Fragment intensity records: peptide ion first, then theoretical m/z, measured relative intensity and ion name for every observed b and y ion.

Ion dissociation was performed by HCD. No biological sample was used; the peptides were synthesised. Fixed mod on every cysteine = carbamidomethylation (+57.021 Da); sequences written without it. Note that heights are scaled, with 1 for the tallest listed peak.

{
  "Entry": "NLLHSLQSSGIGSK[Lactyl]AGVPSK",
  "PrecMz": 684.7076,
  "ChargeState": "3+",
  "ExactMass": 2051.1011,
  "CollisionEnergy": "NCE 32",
  "ms2": [
  {"MZ": 331.198, "rel": 1.00, "ann": "y3"},
  {"MZ": 902.494, "rel": 0.36, "ann": "y9"},
  {"MZ": 1037.537, "rel": 0.23, "ann": "b10"},
  {"MZ": 558.325, "rel": 0.22, "ann": "y6"},
  {"MZ": 487.287, "rel": 0.18, "ann": "y5"},
  {"MZ": 147.113, "rel": 0.18, "ann": "y1"},
  {"MZ": 234.145, "rel": 0.16, "ann": "y2"},
  {"MZ": 806.452, "rel": 0.16, "ann": "b7"},
  {"MZ": 893.484, "rel": 0.10, "ann": "b8"},
  {"MZ": 430.266, "rel": 0.10, "ann": "y4"},
  {"MZ": 1150.621, "rel": 0.09, "ann": "b11"},
  {"MZ": 228.134, "rel": 0.08, "ann": "b2"},
  {"MZ": 845.473, "rel": 0.07, "ann": "y8"},
  {"MZ": 758.441, "rel": 0.06, "ann": "y7"},
  {"MZ": 678.393, "rel": 0.06, "ann": "b6"},
  {"MZ": 565.309, "rel": 0.06, "ann": "b5"},
  {"MZ": 423.240, "rel": 0.05, "ann": "y8++"},
  {"MZ": 478.277, "rel": 0.05, "ann": "b4"},
  {"MZ": 912.994, "rel": 0.04, "ann": "y18++"},
  {"MZ": 1015.578, "rel": 0.04, "ann": "y10"},
  {"MZ": 341.218, "rel": 0.04, "ann": "b3"},
  {"MZ": 519.272, "rel": 0.04, "ann": "b10++"},
  {"MZ": 451.751, "rel": 0.03, "ann": "y9++"},
  {"MZ": 980.516, "rel": 0.03, "ann": "b9"},
  {"MZ": 1072.600, "rel": 0.03, "ann": "y11"},
  {"MZ": 1294.675, "rel": 0.02, "ann": "b13"},
  {"MZ": 687.865, "rel": 0.02, "ann": "y14++"},
  {"MZ": 508.293, "rel": 0.02, "ann": "y10++"},
  {"MZ": 1207.643, "rel": 0.02, "ann": "b12"},
  {"MZ": 580.320, "rel": 0.02, "ann": "y12++"},
  {"MZ": 339.700, "rel": 0.02, "ann": "b6++"},
  {"MZ": 1159.632, "rel": 0.01, "ann": "y12"},
  {"MZ": 490.762, "rel": 0.01, "ann": "b9++"},
  {"MZ": 1246.664, "rel": 0.01, "ann": "y13"},
  {"MZ": 379.724, "rel": 0.01, "ann": "y7++"},
  {"MZ": 747.899, "rel": 0.01, "ann": "b14++"},
  {"MZ": 856.452, "rel": 0.01, "ann": "y17++"},
  {"MZ": 1494.791, "rel": 0.01, "ann": "b14"},
  {"MZ": 953.505, "rel": 0.01, "ann": "b19++"}
]
}

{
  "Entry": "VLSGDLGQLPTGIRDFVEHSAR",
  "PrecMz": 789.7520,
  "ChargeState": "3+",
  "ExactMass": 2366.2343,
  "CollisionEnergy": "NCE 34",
  "ms2": [
  {"MZ": 1078.048, "rel": 1.00, "ann": "y20++"},
  {"MZ": 891.966, "rel": 0.62, "ann": "y16++"},
  {"MZ": 742.884, "rel": 0.47, "ann": "y13++"},
  {"MZ": 948.508, "rel": 0.43, "ann": "y17++"},
  {"MZ": 949.505, "rel": 0.26, "ann": "b18++"},
  {"MZ": 213.160, "rel": 0.24, "ann": "b2"},
  {"MZ": 1034.532, "rel": 0.24, "ann": "y19++"},
  {"MZ": 799.426, "rel": 0.21, "ann": "y14++"},
  {"MZ": 470.247, "rel": 0.14, "ann": "y4"},
  {"MZ": 175.119, "rel": 0.14, "ann": "y1"},
  {"MZ": 863.455, "rel": 0.13, "ann": "y15++"},
  {"MZ": 845.426, "rel": 0.12, "ann": "y7"},
  {"MZ": 1006.021, "rel": 0.10, "ann": "y18++"},
  {"MZ": 1134.590, "rel": 0.07, "ann": "y21++"},
  {"MZ": 472.240, "rel": 0.05, "ann": "b5"},
  {"MZ": 300.192, "rel": 0.03, "ann": "b3"},
  {"MZ": 643.834, "rel": 0.03, "ann": "y11++"},
  {"MZ": 599.290, "rel": 0.02, "ann": "y5"},
  {"MZ": 246.156, "rel": 0.02, "ann": "y2"},
  {"MZ": 694.357, "rel": 0.02, "ann": "y12++"},
  {"MZ": 960.453, "rel": 0.02, "ann": "y8"},
  {"MZ": 585.324, "rel": 0.02, "ann": "b6"},
  {"MZ": 770.404, "rel": 0.02, "ann": "b8"},
  {"MZ": 333.188, "rel": 0.01, "ann": "y3"},
  {"MZ": 558.781, "rel": 0.01, "ann": "y9++"}
]
}

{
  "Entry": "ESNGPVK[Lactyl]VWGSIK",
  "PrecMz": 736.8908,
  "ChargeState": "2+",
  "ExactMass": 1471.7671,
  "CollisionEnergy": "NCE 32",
  "ms2": [
  {"MZ": 889.514, "rel": 1.00, "ann": "y7"},
  {"MZ": 689.398, "rel": 1.00, "ann": "y6"},
  {"MZ": 590.330, "rel": 0.95, "ann": "y5"},
  {"MZ": 543.321, "rel": 0.55, "ann": "y9++"},
  {"MZ": 1085.635, "rel": 0.53, "ann": "y9"},
  {"MZ": 404.250, "rel": 0.45, "ann": "y4"},
  {"MZ": 147.113, "rel": 0.39, "ann": "y1"},
  {"MZ": 1142.657, "rel": 0.34, "ann": "y10"},
  {"MZ": 571.832, "rel": 0.19, "ann": "y10++"},
  {"MZ": 988.583, "rel": 0.15, "ann": "y8"},
  {"MZ": 260.197, "rel": 0.14, "ann": "y2"},
  {"MZ": 347.229, "rel": 0.11, "ann": "y3"},
  {"MZ": 388.146, "rel": 0.11, "ann": "b4"},
  {"MZ": 217.082, "rel": 0.08, "ann": "b2"},
  {"MZ": 1256.700, "rel": 0.07, "ann": "y11"},
  {"MZ": 784.384, "rel": 0.05, "ann": "b7"},
  {"MZ": 445.261, "rel": 0.04, "ann": "y7++"},
  {"MZ": 883.452, "rel": 0.03, "ann": "b8"},
  {"MZ": 628.854, "rel": 0.02, "ann": "y11++"},
  {"MZ": 535.269, "rel": 0.01, "ann": "b9++"},
  {"MZ": 1069.531, "rel": 0.01, "ann": "b9"},
  {"MZ": 1343.732, "rel": 0.01, "ann": "y12"},
  {"MZ": 1126.553, "rel": 0.01, "ann": "b10"},
  {"MZ": 442.230, "rel": 0.01, "ann": "b8++"}
]
}

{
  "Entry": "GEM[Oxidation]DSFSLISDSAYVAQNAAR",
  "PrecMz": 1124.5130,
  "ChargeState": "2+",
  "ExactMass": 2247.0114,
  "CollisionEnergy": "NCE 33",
  "ms2": [
  {"MZ": 1252.592, "rel": 1.00, "ann": "y12"},
  {"MZ": 1365.676, "rel": 0.53, "ann": "y13"},
  {"MZ": 1565.792, "rel": 0.36, "ann": "y15"},
  {"MZ": 1050.533, "rel": 0.33, "ann": "y10"},
  {"MZ": 175.119, "rel": 0.23, "ann": "y1"},
  {"MZ": 630.332, "rel": 0.23, "ann": "y6"},
  {"MZ": 1478.760, "rel": 0.19, "ann": "y14"},
  {"MZ": 892.464, "rel": 0.17, "ann": "y8"},
  {"MZ": 1712.860, "rel": 0.16, "ann": "y16"},
  {"MZ": 431.236, "rel": 0.15, "ann": "y4"},
  {"MZ": 1165.560, "rel": 0.14, "ann": "y11"},
  {"MZ": 729.400, "rel": 0.11, "ann": "y7"},
  {"MZ": 963.501, "rel": 0.11, "ann": "y9"},
  {"MZ": 536.166, "rel": 0.10, "ann": "b5"},
  {"MZ": 334.107, "rel": 0.09, "ann": "b3"},
  {"MZ": 559.295, "rel": 0.08, "ann": "y5"},
  {"MZ": 449.134, "rel": 0.07, "ann": "b4"},
  {"MZ": 246.156, "rel": 0.07, "ann": "y2"}
]
}

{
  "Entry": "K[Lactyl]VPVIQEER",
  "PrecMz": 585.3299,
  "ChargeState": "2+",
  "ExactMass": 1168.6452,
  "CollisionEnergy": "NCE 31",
  "ms2": [
  {"MZ": 870.468, "rel": 1.00, "ann": "y7"},
  {"MZ": 435.738, "rel": 0.26, "ann": "y7++"},
  {"MZ": 674.347, "rel": 0.20, "ann": "y5"},
  {"MZ": 300.192, "rel": 0.14, "ann": "b2"},
  {"MZ": 175.119, "rel": 0.08, "ann": "y1"},
  {"MZ": 561.263, "rel": 0.06, "ann": "y4"},
  {"MZ": 773.415, "rel": 0.05, "ann": "y6"},
  {"MZ": 304.162, "rel": 0.04, "ann": "y2"},
  {"MZ": 485.272, "rel": 0.03, "ann": "y8++"},
  {"MZ": 433.204, "rel": 0.02, "ann": "y3"},
  {"MZ": 969.536, "rel": 0.01, "ann": "y8"},
  {"MZ": 397.245, "rel": 0.01, "ann": "b3"},
  {"MZ": 496.313, "rel": 0.01, "ann": "b4"},
  {"MZ": 337.677, "rel": 0.01, "ann": "y5++"},
  {"MZ": 281.135, "rel": 0.01, "ann": "y4++"}
]
}

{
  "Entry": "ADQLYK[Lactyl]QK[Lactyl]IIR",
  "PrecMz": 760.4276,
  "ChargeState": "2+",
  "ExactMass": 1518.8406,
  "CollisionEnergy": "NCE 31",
  "ms2": [
  {"MZ": 315.130, "rel": 1.00, "ann": "b3"},
  {"MZ": 1092.641, "rel": 0.99, "ann": "y7"},
  {"MZ": 929.578, "rel": 0.94, "ann": "y6"},
  {"MZ": 729.462, "rel": 0.64, "ann": "y5"},
  {"MZ": 175.119, "rel": 0.47, "ann": "y1"},
  {"MZ": 1205.725, "rel": 0.30, "ann": "y8"},
  {"MZ": 601.403, "rel": 0.28, "ann": "y4"},
  {"MZ": 187.071, "rel": 0.26, "ann": "b2"},
  {"MZ": 428.214, "rel": 0.26, "ann": "b4"},
  {"MZ": 288.203, "rel": 0.26, "ann": "y2"},
  {"MZ": 401.287, "rel": 0.22, "ann": "y3"},
  {"MZ": 591.277, "rel": 0.06, "ann": "b5"},
  {"MZ": 791.393, "rel": 0.04, "ann": "b6"},
  {"MZ": 546.824, "rel": 0.04, "ann": "y7++"},
  {"MZ": 1333.784, "rel": 0.04, "ann": "y9"},
  {"MZ": 1119.568, "rel": 0.03, "ann": "b8"},
  {"MZ": 465.293, "rel": 0.03, "ann": "y6++"},
  {"MZ": 603.366, "rel": 0.02, "ann": "y8++"},
  {"MZ": 919.452, "rel": 0.01, "ann": "b7"},
  {"MZ": 460.230, "rel": 0.01, "ann": "b7++"},
  {"MZ": 1345.736, "rel": 0.01, "ann": "b10"},
  {"MZ": 1232.652, "rel": 0.01, "ann": "b9"},
  {"MZ": 673.372, "rel": 0.01, "ann": "b10++"},
  {"MZ": 667.396, "rel": 0.01, "ann": "y9++"}
]
}

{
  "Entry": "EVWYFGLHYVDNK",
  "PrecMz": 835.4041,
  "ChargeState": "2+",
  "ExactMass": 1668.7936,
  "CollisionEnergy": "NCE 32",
  "ms2": [
  {"MZ": 261.156, "rel": 1.00, "ann": "y2"},
  {"MZ": 229.118, "rel": 0.76, "ann": "b2"},
  {"MZ": 147.113, "rel": 0.74, "ann": "y1"},
  {"MZ": 415.198, "rel": 0.74, "ann": "b3"},
  {"MZ": 945.479, "rel": 0.45, "ann": "y8"},
  {"MZ": 376.183, "rel": 0.41, "ann": "y3"},
  {"MZ": 1255.611, "rel": 0.35, "ann": "y10"},
  {"MZ": 638.314, "rel": 0.34, "ann": "y5"},
  {"MZ": 475.251, "rel": 0.32, "ann": "y4"},
  {"MZ": 1092.547, "rel": 0.28, "ann": "y9"},
  {"MZ": 721.349, "rel": 0.26, "ann": "y11++"},
  {"MZ": 775.373, "rel": 0.20, "ann": "y6"},
  {"MZ": 628.309, "rel": 0.18, "ann": "y10++"},
  {"MZ": 1195.557, "rel": 0.16, "ann": "b9"},
  {"MZ": 473.243, "rel": 0.12, "ann": "y8++"},
  {"MZ": 888.457, "rel": 0.10, "ann": "y7"},
  {"MZ": 705.330, "rel": 0.09, "ann": "b11++"},
  {"MZ": 546.777, "rel": 0.05, "ann": "y9++"},
  {"MZ": 1441.690, "rel": 0.03, "ann": "y11"},
  {"MZ": 1294.625, "rel": 0.02, "ann": "b10"},
  {"MZ": 1409.652, "rel": 0.01, "ann": "b11"},
  {"MZ": 725.329, "rel": 0.01, "ann": "b5"}
]
}

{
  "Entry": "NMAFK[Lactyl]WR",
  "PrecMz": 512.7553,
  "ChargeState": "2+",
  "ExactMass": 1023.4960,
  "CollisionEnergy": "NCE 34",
  "ms2": [
  {"MZ": 779.420, "rel": 1.00, "ann": "y5"},
  {"MZ": 708.383, "rel": 0.58, "ann": "y4"},
  {"MZ": 246.091, "rel": 0.22, "ann": "b2"},
  {"MZ": 561.314, "rel": 0.21, "ann": "y3"},
  {"MZ": 175.119, "rel": 0.20, "ann": "y1"},
  {"MZ": 361.198, "rel": 0.15, "ann": "y2"},
  {"MZ": 317.128, "rel": 0.11, "ann": "b3"},
  {"MZ": 910.460, "rel": 0.05, "ann": "y6"},
  {"MZ": 354.695, "rel": 0.02, "ann": "y4++"}
]
}

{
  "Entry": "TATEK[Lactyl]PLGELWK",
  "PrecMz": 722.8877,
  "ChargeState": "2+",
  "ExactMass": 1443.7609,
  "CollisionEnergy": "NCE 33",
  "ms2": [
  {"MZ": 842.477, "rel": 1.00, "ann": "y7"},
  {"MZ": 1042.593, "rel": 0.20, "ann": "y8"},
  {"MZ": 173.092, "rel": 0.18, "ann": "b2"},
  {"MZ": 632.340, "rel": 0.14, "ann": "y5"},
  {"MZ": 333.192, "rel": 0.10, "ann": "y2"},
  {"MZ": 1272.683, "rel": 0.09, "ann": "y10"},
  {"MZ": 446.276, "rel": 0.08, "ann": "y3"},
  {"MZ": 1171.636, "rel": 0.07, "ann": "y9"},
  {"MZ": 521.800, "rel": 0.07, "ann": "y8++"},
  {"MZ": 274.140, "rel": 0.06, "ann": "b3"},
  {"MZ": 147.113, "rel": 0.06, "ann": "y1"},
  {"MZ": 745.424, "rel": 0.05, "ann": "y6"},
  {"MZ": 403.182, "rel": 0.03, "ann": "b4"},
  {"MZ": 575.319, "rel": 0.03, "ann": "y4"},
  {"MZ": 603.298, "rel": 0.02, "ann": "b5"},
  {"MZ": 421.742, "rel": 0.02, "ann": "y7++"},
  {"MZ": 813.435, "rel": 0.02, "ann": "b7"},
  {"MZ": 999.499, "rel": 0.01, "ann": "b9"},
  {"MZ": 700.351, "rel": 0.01, "ann": "b6"},
  {"MZ": 373.216, "rel": 0.01, "ann": "y6++"},
  {"MZ": 1343.721, "rel": 0.01, "ann": "y11"},
  {"MZ": 636.845, "rel": 0.01, "ann": "y10++"}
]
}